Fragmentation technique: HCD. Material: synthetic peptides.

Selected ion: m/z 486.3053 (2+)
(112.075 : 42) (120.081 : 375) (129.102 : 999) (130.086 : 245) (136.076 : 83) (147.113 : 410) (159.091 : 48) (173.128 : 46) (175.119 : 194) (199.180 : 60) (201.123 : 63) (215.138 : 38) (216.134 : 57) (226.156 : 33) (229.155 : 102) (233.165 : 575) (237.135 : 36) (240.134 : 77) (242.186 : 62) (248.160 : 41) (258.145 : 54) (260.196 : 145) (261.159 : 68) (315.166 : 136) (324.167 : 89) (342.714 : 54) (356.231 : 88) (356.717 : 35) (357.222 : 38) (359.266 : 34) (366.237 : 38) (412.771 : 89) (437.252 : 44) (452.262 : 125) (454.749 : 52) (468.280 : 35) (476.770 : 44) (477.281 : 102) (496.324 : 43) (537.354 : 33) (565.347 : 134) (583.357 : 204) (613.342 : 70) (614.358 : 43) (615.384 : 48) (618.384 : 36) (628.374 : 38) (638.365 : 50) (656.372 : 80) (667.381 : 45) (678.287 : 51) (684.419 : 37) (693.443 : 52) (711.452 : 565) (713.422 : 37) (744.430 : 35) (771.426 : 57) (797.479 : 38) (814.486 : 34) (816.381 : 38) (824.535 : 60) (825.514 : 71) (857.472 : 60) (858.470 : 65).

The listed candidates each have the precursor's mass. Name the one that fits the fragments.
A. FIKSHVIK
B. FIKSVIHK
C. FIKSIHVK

Answer: A
How many b and y ions match? 11 for A, 9 for B and 9 for C.

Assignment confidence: 99%
Fragment annotation:
- 120.081: imm. F
- 129.102: y1-H2O
- 130.086: y1-NH3
- 147.113: y1
- 216.134: KS internal
- 233.165: a2
- 237.135: HV internal
- 242.186: y2-H2O
- 260.196: y2
- 261.159: b2
- 324.167: SHV internal
- 356.231: y6++
- 359.266: y3
- 412.771: y7++
- 437.252: SHVI internal
- 452.262: KSHV internal
- 496.324: y4
- 565.347: y5-H2O
- 583.357: y5
- 613.342: b5
- 693.443: y6-H2O
- 711.452: y6
- 824.535: y7